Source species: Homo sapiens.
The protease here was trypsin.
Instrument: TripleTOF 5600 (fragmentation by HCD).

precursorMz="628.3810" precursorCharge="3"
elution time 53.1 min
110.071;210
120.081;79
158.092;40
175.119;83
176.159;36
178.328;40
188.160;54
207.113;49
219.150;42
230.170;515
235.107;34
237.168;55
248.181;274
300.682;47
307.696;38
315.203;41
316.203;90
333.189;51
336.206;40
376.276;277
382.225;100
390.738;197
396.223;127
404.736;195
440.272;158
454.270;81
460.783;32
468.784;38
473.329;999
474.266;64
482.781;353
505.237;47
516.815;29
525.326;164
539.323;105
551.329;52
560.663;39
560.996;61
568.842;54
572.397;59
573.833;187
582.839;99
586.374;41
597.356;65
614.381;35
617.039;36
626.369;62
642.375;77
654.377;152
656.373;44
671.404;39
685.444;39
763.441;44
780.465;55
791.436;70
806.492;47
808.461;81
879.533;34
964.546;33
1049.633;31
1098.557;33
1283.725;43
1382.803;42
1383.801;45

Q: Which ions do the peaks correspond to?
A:
110.071  immonium H
120.081  immonium F
207.113  internal-SF-CO
230.170  intact tag
235.107  internal-SF
237.168  y2 2+
307.696  b3 2+
336.206  b4 2+
376.276  y1
396.223  b5-NH3 2+
404.736  b5 2+
454.270  b6 2+
473.329  y2
474.266  b7-NH3 2+
482.781  b7 2+
539.323  b8 2+
572.397  y3
573.833  b9-H2O 2+
582.839  b9 2+
597.356  b3-NH3
614.381  b3
626.369  y10-H2O 2+
654.377  b4-NH3
656.373  b10 2+
671.404  b4
780.465  a5
791.436  b5-NH3
806.492  y5
808.461  b5
964.546  b7

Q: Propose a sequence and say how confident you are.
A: [+229.1629]-LRN[+0.9840]GHVGISFVPK[+229.1629] (strong, 95%)

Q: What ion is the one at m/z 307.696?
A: The peak at m/z 307.696 comes from b3 2+, that is, the first 3 residues (LRN), charge 2+.

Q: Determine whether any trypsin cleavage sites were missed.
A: Missed sites: 1, after R2.

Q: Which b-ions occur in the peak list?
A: b3, b4, b5, b6, b7, b8, b9 and b10.